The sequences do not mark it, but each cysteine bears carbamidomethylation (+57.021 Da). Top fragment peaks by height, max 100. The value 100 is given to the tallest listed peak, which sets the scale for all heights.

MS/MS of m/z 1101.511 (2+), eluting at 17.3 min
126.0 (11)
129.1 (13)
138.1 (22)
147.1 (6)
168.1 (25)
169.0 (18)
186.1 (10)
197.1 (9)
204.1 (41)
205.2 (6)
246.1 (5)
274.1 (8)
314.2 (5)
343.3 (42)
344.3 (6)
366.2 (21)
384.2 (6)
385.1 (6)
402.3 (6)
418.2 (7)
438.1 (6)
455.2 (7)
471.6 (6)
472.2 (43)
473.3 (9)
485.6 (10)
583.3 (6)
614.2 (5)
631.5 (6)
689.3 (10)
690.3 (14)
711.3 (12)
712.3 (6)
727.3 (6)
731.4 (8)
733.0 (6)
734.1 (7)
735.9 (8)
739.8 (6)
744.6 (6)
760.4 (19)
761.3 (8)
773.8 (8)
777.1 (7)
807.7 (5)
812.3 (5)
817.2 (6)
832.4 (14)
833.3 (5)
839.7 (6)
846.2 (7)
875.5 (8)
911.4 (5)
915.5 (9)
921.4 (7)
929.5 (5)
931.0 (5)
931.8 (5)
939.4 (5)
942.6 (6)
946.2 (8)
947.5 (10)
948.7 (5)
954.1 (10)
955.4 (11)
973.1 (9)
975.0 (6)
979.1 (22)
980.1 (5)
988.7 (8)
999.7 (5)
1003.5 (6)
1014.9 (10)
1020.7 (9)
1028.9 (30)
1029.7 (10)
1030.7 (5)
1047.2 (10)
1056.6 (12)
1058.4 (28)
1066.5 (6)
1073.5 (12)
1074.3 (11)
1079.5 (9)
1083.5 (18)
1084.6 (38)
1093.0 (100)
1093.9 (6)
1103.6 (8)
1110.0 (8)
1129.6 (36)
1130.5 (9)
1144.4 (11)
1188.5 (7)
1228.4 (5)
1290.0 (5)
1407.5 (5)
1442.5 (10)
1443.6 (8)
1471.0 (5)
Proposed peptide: N[Deamidated]LREGTCPEAPTDECKPVK
Reliability: 0.85
Could also be: something unlisted, probability 0.15
Share of listed intensity explained: 31% | Neutral mass: 2201.007 Da | Order not shown by the fragments: N1-R3, E4-C7, P11-T12, C15-K16
Marked peaks: y1-H2O = 129.1, y1 = 147.1, y2 = 246.1, y3 = 343.3, b3 = 385.1, y5 = 631.5, y6 = 760.4, y6 iso1 = 761.3, b7 = 832.4, b7 iso1 = 833.3, y7 = 875.5, b8-H2O = 911.4, b8 = 929.5, b9 = 1058.4, y9 = 1073.5, precursor-H2O^2+ = 1093.0, b10 = 1129.6, b10 iso1 = 1130.5, y10 = 1144.4, b13 = 1442.5, b13 iso1 = 1443.6

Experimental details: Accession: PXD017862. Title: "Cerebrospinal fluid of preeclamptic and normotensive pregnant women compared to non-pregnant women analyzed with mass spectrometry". This one is from Homo sapiens. Experimental condition: material: cerebrospinal fluid; clinical group: non-pregnant. The protein sample was treated with trypsin for digestion. The spectra come from Orbitrap Fusion Lumos, and fragmentation was by HCD. Fragment m/z values are accurate only to about 0.5.